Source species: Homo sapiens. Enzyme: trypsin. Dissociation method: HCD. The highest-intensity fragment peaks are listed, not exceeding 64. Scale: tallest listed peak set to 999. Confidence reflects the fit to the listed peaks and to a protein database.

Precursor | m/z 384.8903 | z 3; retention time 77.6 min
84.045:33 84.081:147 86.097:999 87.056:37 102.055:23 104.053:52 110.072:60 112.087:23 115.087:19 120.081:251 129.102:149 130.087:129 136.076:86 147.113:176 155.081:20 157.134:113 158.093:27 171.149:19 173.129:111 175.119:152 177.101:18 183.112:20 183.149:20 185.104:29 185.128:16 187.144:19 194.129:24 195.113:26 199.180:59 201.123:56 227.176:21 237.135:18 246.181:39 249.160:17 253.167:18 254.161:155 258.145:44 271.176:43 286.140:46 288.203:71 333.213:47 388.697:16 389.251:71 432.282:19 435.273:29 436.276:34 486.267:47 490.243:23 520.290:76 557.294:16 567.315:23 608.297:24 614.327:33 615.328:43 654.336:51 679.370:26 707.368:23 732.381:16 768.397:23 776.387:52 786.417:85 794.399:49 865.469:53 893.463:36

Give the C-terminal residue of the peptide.
Lysine (K).

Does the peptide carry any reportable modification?
Yes - carbamidomethylation on C6.

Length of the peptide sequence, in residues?
10 residues.

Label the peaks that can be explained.
y1	147.113
y2	246.181
y3	333.213
y4	432.282
y7	786.417
y9²⁺	520.290
y1-H2O	129.102
y1-NH3	130.087
b3-H2O²⁺	175.119
a2	183.149
PP internal	195.113
PR internal	254.161
PRPPC[+57.0215] internal	608.297
PRPPC[+57.0215]V internal	707.368
K-NH3 immonium	84.081
L/I immonium	86.097
R-NH3 immonium	112.087

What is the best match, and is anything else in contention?
LPRPPC[+57.0215]VSVK
Match confidence: almost certain
Close rivals: none

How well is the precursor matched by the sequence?
Theory gives m/z 384.8901; the error is then +0.5 ppm.